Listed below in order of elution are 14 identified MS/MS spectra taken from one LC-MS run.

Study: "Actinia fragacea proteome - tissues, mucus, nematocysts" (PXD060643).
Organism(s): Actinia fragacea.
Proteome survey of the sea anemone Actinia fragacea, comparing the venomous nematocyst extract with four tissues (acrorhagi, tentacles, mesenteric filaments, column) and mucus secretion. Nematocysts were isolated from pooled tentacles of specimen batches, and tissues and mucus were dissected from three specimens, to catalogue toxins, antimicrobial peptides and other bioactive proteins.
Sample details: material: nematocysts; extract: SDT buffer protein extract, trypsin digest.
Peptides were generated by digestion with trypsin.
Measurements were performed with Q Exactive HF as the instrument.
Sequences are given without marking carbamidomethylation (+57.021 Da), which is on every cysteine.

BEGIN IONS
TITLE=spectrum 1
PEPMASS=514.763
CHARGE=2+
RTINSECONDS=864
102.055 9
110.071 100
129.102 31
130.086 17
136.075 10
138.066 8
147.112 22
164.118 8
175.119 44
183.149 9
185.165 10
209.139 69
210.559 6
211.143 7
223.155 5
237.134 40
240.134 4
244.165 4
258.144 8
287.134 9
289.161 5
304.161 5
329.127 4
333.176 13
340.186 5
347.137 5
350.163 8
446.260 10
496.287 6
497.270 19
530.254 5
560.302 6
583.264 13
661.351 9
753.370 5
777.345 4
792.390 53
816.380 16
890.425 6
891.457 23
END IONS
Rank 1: HVMTNLGEK, firm
Fragment annotation: y_1 (147.11) | y_3 (333.18) | y_4 (446.26) | y_5 (560.30) | y_6 (661.35) | y_7 (792.39) | y_8 (891.46) | b_2 (237.13) | b_5 (583.26) | b_7 (753.37) | y_1-18 (129.10) | y_1-17 (130.09) | y_2-18 (258.14) | b_3-18 (350.16) | a_2 (209.14) | internal MTN-18 (329.13) | internal MTN (347.14) | imm(E) (102.06) | imm(H) (110.07)

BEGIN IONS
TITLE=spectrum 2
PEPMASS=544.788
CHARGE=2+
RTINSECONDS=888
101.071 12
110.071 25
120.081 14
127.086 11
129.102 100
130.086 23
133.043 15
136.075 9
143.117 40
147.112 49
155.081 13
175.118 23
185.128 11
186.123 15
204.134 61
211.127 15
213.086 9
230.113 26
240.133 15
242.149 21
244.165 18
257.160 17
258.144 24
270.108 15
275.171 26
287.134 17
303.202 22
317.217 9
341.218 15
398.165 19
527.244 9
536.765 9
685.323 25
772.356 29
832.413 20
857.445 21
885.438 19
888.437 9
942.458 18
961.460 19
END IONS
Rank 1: REGLNDSIGK, good
Fragment annotation: y_1 (147.11) | y_2 (204.13) | y_3 (317.22) | b_6 (685.32) | b_7 (772.36) | b_8 (885.44) | b_9 (942.46) | y_1-18 (129.10) | y_1-17 (130.09) | y_2-18 (186.12) | a_8 (857.45) | internal SIG-18 (240.13) | internal SIG (258.14)

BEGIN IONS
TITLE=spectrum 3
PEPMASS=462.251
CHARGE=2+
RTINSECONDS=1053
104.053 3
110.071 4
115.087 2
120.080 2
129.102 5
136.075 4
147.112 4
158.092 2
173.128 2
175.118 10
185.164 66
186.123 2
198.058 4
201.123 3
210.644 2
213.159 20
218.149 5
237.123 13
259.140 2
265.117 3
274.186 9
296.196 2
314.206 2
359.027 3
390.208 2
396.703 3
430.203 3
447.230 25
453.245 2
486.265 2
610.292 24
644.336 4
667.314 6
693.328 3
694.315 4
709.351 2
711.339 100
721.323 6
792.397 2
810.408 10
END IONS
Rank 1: LVTYGNTR, firm
Fragment annotation: y_1 (175.12) | y_3 (390.21) | y_4 (447.23) | y_5 (610.29) | y_6 (711.34) | y_7 (810.41) | b_2 (213.16) | b_3 (314.21) | y_1-17 (158.09) | y_2-17 (259.14) | y_4-17 (430.20) | y_6-18 (693.33) | y_6-17 (694.32) | y_7-18 (792.40) | y_7-18^2 (396.70) | b_3-18 (296.20) | a_2 (185.16) | precursor-18^2 (453.25) | internal VT-28 (173.13) | internal VT (201.12) | internal TY-28 (237.12) | internal TY (265.12) | imm(Y) (136.08)

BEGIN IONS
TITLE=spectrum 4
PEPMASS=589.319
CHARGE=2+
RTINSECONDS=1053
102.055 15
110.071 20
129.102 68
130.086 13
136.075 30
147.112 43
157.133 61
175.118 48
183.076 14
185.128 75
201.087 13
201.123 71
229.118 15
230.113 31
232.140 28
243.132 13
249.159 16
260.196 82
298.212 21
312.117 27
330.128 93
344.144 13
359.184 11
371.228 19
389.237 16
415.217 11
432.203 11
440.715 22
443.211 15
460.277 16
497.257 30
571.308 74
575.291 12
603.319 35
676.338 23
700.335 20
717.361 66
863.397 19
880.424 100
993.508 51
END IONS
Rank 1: ALLYNGQKDR, firm
Fragment annotation: y_1 (175.12) | y_5 (603.32) | y_6 (717.36) | y_6^2 (359.18) | y_7 (880.42) | y_7^2 (440.72) | y_8 (993.51) | y_8^2 (497.26) | b_2 (185.13) | b_3 (298.21) | y_6-17 (700.34) | y_7-17 (863.40) | y_7-17^2 (432.20) | a_2 (157.13) | imm(Y) (136.08)

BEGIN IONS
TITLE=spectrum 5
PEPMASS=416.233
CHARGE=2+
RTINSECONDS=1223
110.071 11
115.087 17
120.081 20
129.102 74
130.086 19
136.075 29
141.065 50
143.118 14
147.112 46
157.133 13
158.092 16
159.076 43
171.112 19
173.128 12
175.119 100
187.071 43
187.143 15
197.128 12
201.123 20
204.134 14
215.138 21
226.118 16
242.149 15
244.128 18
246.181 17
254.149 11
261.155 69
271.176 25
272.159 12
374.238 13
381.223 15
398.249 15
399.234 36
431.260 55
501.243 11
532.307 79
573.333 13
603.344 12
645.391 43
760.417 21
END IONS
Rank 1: ADLTGINK, firm
Fragment annotation: y_1 (147.11) | y_2 (261.16) | y_3 (374.24) | y_4 (431.26) | y_5 (532.31) | y_6 (645.39) | y_7 (760.42) | b_2 (187.07) | y_1-18 (129.10) | y_1-17 (130.09) | y_2-17 (244.13) | a_2 (159.08) | a_3 (272.16) | internal GI-28 (143.12) | internal GI (171.11) | internal LT-28 (187.14) | internal LT-18 (197.13) | internal LT (215.14)

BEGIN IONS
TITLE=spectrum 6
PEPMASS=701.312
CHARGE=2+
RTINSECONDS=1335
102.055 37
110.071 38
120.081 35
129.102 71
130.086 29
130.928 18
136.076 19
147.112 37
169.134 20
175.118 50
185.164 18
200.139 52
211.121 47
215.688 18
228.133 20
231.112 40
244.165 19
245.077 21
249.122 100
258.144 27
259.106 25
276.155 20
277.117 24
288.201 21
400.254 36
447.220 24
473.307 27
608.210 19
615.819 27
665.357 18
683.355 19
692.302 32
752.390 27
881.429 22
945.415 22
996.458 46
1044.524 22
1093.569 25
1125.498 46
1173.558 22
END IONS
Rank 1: EFEDESFNKEK, firm
Fragment annotation: y_1 (147.11) | y_2 (276.16) | y_5 (665.36) | y_6 (752.39) | y_7 (881.43) | y_8 (996.46) | y_9 (1125.50) | b_2 (277.12) | y_1-18 (129.10) | y_1-17 (130.09) | y_2-18 (258.14) | b_2-18 (259.11) | a_1 (102.06) | a_2 (249.12) | precursor-18^2 (692.30) | internal ED (245.08) | imm(F) (120.08)

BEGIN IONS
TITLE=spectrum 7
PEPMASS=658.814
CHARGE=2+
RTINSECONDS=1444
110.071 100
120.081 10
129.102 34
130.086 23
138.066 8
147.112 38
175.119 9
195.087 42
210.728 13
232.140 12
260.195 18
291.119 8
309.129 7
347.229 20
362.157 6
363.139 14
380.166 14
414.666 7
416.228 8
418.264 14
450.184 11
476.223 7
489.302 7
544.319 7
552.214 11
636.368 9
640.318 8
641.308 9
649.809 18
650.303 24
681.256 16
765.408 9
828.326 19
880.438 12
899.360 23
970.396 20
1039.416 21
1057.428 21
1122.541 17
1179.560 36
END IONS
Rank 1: HGNQDEFAASLK, firm
Fragment annotation: y_1 (147.11) | y_2 (260.20) | y_3 (347.23) | y_4 (418.26) | y_5 (489.30) | y_6 (636.37) | y_7 (765.41) | y_8 (880.44) | y_10 (1122.54) | y_11 (1179.56) | b_2 (195.09) | b_3 (309.13) | b_5 (552.21) | b_6 (681.26) | b_7 (828.33) | b_7^2 (414.67) | b_8 (899.36) | b_8^2 (450.18) | b_9 (970.40) | b_10 (1057.43) | y_1-18 (129.10) | y_1-17 (130.09) | b_3-18 (291.12) | b_10-18 (1039.42) | precursor-18^2 (649.81) | precursor-17^2 (650.30) | imm(H) (110.07) | imm(F) (120.08)

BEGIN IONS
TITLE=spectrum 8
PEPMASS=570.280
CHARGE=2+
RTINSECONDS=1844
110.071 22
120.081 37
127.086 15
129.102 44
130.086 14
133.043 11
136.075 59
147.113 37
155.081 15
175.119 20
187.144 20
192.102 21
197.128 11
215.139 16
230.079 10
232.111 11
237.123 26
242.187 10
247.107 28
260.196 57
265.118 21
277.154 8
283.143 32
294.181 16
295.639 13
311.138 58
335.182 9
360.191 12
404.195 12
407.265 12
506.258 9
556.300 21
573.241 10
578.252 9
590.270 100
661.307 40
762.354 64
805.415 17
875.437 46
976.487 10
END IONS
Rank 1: YTLTAPSACR, firm
Fragment annotation: y_1 (175.12) | y_5 (590.27) | y_5^2 (295.64) | y_6 (661.31) | y_7 (762.35) | y_8 (875.44) | y_9 (976.49) | b_2 (265.12) | y_5-17 (573.24) | b_2-18 (247.11) | b_3-18 (360.19) | a_2 (237.12) | internal TL-28 (187.14) | internal TL-18 (197.13) | internal TL (215.14) | imm(C(cam)) (133.04) | imm(Y) (136.08)

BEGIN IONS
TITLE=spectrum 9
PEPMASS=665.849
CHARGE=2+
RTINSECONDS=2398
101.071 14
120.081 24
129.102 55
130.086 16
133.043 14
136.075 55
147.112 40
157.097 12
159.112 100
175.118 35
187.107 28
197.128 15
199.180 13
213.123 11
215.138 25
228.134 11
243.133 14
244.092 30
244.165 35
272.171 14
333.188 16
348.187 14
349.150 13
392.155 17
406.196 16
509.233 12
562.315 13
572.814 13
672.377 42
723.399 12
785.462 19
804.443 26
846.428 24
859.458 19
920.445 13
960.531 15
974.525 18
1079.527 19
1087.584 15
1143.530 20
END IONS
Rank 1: EGPSGVEITLSNK, firm
Fragment annotation: y_1 (147.11) | y_3 (348.19) | y_5 (562.32) | y_7 (804.44) | y_9 (960.53) | y_11^2 (572.81) | y_1-18 (129.10) | y_1-17 (130.09) | b_6-18 (509.23)

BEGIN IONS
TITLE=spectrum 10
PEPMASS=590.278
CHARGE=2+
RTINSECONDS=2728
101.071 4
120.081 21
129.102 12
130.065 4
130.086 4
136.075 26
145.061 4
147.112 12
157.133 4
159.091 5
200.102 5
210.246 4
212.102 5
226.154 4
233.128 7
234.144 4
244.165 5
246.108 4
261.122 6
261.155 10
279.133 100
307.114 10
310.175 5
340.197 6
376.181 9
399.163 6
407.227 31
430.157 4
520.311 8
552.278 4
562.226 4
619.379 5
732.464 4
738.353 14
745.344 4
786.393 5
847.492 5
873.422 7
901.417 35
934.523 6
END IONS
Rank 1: KPNPDWYPY, firm
Fragment annotation: y_2 (279.13) | b_2 (226.15) | b_3 (340.20) | b_5 (552.28) | b_6 (738.35) | b_7 (901.42) | y_2-18 (261.12) | a_7 (873.42) | internal PN (212.10) | internal PDW (399.16) | internal PDWY (562.23) | imm(Y) (136.08) | imm(W) (159.09)
Another precursor seems to contribute: SGTSDIVLPYK (2+), giving b_2 (145.06) | y_1 (147.11) | b_3 (246.11) | y_2 (310.18) | y_3 (407.23) | y_4 (520.31) | y_5 (619.38) | y_6 (732.46) | y_7 (847.49) | y_8 (934.52)

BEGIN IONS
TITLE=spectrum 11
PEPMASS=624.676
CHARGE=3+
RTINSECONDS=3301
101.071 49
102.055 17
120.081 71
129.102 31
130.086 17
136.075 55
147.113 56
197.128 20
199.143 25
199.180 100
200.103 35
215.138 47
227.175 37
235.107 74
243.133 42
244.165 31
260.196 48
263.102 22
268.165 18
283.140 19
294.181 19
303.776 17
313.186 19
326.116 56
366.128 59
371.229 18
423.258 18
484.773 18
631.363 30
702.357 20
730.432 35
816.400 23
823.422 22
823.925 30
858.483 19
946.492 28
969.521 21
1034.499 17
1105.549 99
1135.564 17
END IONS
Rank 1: LLEIAQVPKENVDEFK, good
Fragment annotation: y_1 (147.11) | y_2 (294.18) | y_9 (1105.55) | y_12^2 (702.36) | y_14^2 (823.42) | b_2 (227.18) | y_1-18 (129.10) | y_1-17 (130.09) | a_2 (199.18) | internal IAQ (313.19) | imm(Q) (101.07) | imm(E) (102.06) | imm(F) (120.08) | y_14^2 iso1 (823.93)

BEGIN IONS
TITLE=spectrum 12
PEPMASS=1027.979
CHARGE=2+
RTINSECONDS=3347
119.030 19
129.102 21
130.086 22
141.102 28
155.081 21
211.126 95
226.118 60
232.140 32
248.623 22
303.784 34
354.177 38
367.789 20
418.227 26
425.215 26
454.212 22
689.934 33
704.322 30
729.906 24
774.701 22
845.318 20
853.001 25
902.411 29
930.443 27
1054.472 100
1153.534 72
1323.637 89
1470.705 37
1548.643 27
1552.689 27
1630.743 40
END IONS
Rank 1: APGAQCFGLVTMSTSEEAAK, good
Fragment annotation: y_4 (418.23) | y_10 (1054.47) | y_11 (1153.53) | y_13 (1323.64) | y_14 (1470.71) | y_15 (1630.74) | b_3 (226.12) | b_5 (425.22) | b_9 (902.41) | y_1-18 (129.10) | y_1-17 (130.09) | a_2 (141.10) | internal PG (155.08) | internal PGAQ (354.18)

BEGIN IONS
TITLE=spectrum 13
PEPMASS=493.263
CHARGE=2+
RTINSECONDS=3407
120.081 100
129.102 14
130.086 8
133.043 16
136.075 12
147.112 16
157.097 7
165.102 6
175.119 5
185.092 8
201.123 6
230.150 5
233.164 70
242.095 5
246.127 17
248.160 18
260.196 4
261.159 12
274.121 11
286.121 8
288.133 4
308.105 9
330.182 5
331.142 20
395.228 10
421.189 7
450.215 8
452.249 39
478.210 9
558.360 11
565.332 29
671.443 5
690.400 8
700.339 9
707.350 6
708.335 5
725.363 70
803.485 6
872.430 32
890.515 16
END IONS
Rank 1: LFCIGFTK, firm
Fragment annotation: y_1 (147.11) | y_2 (248.16) | y_3 (395.23) | y_4 (452.25) | y_5 (565.33) | y_6 (725.36) | y_7 (872.43) | b_2 (261.16) | b_3 (421.19) | y_1-18 (129.10) | y_1-17 (130.09) | y_2-18 (230.15) | y_6-18 (707.35) | y_6-17 (708.34) | a_2 (233.16) | internal CI-28 (246.13) | internal CI (274.12) | internal FC (308.11) | internal CIG (331.14) | internal FCIG (478.21) | imm(F) (120.08) | imm(C(cam)) (133.04)

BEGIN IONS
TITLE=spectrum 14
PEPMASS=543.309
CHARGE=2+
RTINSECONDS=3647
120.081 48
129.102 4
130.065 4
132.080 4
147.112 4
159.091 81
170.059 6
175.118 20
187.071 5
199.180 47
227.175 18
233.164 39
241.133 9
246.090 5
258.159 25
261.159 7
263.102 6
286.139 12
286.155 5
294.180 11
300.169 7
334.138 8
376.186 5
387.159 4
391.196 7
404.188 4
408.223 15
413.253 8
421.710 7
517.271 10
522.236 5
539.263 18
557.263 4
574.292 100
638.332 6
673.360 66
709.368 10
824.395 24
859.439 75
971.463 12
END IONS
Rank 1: LLWVGLNDR, firm
Fragment annotation: y_1 (175.12) | y_3 (404.19) | y_4 (517.27) | y_5 (574.29) | y_6 (673.36) | y_7 (859.44) | b_2 (227.18) | b_3 (413.25) | y_3-17 (387.16) | y_5-17 (557.26) | y_7-17^2 (421.71) | a_2 (199.18) | internal WV-28 (258.16) | internal WV (286.16) | internal LW (300.17) | imm(W) (159.09)